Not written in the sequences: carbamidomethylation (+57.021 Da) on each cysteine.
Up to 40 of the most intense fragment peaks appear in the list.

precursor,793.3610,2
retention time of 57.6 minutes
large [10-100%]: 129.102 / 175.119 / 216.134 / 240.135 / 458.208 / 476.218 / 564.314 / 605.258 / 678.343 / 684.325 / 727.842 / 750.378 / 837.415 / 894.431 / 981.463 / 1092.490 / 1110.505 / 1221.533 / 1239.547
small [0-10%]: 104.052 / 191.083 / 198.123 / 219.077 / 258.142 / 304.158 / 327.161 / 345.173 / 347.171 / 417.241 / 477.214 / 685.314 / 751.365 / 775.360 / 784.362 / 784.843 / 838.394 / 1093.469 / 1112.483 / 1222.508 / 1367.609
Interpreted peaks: 175.119 is y1, 304.158 is y2, 417.241 is y3, 564.314 is y4, 750.378 is y6, 837.415 is y7, 894.431 is y8, 981.463 is y9, 1110.505 is y10, 1239.547 is y11, 684.325 is y12 2+, 727.842 is y13 2+, 219.077 is b2, 347.171 is b3, 476.218 is b4, 605.258 is b5, 1092.490 is y10-H2O, 1093.469 is y10-NH3, 1221.533 is y11-H2O, 458.208 is b4-H2O, 191.083 is a2, 784.362 is p-H2O 2+, 784.843 is p-NH3 2+, 198.123 is internal-SK-H2O, 216.134 is internal-SK, 104.052 is Imm-M
Call: MSKEESGSADFLER [99%]
PTMs: none
Chemical formula: C65H104N18O26S
Monoisotopic mass: 1584.7090 Da
Mass error: -1.0 ppm
Matched intensity: 75%
Precursor neutral mass: 1584.707 Da

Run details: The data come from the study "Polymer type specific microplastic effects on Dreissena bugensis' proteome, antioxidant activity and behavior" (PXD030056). The specimen is from Dreissena rostriformis bugensis. Experimental condition: material: digestive gland. Protease used: trypsin. MS instrument: Q Exactive HF-X.